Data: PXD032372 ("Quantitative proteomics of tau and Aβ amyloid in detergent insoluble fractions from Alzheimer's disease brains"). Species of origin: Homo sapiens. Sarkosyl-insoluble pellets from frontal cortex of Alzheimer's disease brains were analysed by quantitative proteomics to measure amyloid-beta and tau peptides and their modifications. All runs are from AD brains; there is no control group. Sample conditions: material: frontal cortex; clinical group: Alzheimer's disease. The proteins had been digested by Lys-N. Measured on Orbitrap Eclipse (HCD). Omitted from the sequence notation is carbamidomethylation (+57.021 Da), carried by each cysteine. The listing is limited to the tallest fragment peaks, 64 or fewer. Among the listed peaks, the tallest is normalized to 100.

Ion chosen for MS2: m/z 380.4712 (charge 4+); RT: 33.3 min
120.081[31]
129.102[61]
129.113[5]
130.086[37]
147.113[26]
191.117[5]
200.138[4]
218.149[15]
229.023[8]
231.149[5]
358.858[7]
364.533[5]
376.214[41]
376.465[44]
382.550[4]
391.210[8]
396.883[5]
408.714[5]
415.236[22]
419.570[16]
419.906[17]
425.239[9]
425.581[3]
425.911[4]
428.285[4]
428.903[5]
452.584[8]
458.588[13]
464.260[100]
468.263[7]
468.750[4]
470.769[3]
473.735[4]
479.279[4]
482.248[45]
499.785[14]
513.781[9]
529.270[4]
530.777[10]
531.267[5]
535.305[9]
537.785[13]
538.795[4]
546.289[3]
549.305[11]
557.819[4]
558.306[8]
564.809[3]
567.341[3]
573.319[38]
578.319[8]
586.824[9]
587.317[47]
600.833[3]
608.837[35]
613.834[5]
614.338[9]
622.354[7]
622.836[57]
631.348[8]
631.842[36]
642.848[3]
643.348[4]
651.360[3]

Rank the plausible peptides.
KFAGRNFRNPLAK
ID confidence: firm, 99%
Alternative assignments: n/a

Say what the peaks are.
464.260: y12^3+, 129.102: y1-H2O, 376.465: precursor-NH3^4+ isotope, 376.214: precursor-NH3^4+, 130.086: y1-NH3, 120.081: Imm-F, 147.113: y1, 415.236: y11^3+, 218.149: y2, 537.785: b9-NH3^2+, 586.824: y10^2+, 578.319: y10-NH3^2+, 622.354: y11^2+, 613.834: y11-NH3^2+, 364.533: b9^3+, 396.883: b10^3+, 129.113: Imm-R, 200.138: y2-H2O, 643.348: b11-NH3^2+ isotope, 428.285: y4, 651.360: b11^2+, 642.848: b11-NH3^2+, 546.289: b9^2+

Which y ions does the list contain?
y1, y2, y4, y10, y11 and y12.